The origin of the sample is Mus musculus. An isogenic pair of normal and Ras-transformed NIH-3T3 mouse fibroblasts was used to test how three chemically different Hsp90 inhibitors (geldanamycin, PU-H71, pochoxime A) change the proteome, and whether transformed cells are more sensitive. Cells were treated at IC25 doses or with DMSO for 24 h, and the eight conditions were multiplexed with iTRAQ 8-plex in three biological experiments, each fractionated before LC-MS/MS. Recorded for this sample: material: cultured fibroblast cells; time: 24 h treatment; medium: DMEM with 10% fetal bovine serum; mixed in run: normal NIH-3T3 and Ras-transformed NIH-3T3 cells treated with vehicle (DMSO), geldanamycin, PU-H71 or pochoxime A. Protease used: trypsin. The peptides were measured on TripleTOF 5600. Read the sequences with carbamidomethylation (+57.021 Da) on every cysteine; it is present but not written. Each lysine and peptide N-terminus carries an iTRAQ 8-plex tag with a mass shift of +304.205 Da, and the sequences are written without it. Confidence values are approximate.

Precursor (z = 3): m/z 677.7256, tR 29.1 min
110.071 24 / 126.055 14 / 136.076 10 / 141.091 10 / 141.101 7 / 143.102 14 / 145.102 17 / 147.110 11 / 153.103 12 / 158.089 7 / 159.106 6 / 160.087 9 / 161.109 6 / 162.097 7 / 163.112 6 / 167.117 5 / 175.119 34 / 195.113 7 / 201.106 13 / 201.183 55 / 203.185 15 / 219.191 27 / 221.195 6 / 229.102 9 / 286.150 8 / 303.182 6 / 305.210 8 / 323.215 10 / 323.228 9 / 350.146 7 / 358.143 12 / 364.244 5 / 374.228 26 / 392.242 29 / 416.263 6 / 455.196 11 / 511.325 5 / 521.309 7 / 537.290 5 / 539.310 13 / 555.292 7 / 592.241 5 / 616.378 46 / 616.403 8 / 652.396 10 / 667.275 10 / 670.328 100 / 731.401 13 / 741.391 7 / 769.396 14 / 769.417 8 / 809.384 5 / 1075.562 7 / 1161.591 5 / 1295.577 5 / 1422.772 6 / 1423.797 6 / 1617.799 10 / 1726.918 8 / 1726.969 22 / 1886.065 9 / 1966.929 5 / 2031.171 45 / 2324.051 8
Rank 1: SFLSEKDSLLQR
Estimated probability: 99%
Elemental formula: C76[13C]14H151N23[15N]2O27; Theoretical neutral mass: 2030.1622 Da; Matched intensity: 27%; Bond coverage: 8 of 11; Species: Mus musculus; Residues whose order the peaks leave open: S4-K6, S8-L9
Matched peaks: 175.119 y1 | 303.182 y2 | 416.263 y3 | 616.378 y5 | 731.401 y6 | 392.242 b1 | 539.310 b2 | 652.396 b3 | 286.150 y2-NH3 | 521.309 b2-H2O | 364.244 a1 | 511.325 a2 | 2031.171 precursor | 305.210 tag ion